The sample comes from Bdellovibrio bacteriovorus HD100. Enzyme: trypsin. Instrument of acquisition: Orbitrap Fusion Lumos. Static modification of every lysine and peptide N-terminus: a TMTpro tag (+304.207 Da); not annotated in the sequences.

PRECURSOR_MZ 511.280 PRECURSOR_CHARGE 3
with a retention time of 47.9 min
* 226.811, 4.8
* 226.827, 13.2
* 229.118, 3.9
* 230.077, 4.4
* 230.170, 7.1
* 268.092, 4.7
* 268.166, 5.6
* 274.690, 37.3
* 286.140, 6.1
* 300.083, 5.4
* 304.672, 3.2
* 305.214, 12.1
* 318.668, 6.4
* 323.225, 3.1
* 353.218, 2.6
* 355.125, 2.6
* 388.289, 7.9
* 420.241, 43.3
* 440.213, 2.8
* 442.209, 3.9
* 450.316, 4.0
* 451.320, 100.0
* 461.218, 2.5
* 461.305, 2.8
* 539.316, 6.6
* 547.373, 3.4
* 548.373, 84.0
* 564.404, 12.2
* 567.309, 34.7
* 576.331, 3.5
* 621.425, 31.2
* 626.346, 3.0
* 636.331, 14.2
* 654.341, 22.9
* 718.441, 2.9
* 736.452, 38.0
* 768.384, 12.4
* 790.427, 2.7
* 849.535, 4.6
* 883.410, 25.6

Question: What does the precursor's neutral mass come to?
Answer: The neutral mass is 1530.818 Da, from (m/z − 1.00728) × 3.

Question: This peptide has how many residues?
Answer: 8 residues in total.

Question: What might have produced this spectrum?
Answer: DFSNDTPK [0.99]

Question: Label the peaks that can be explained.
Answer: 451.320: y1, 548.373: y2, 274.690: y2++, 420.241: b1, 567.309: b2, 654.341: b3, 768.384: b4, 883.410: b5, 636.331: b3-H2O, 539.316: a2, 626.346: a3, 230.077: internal-ND, 305.214: cleaved tag

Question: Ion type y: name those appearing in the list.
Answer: y1 and y2.

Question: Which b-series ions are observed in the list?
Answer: b1, b2, b3, b4 and b5.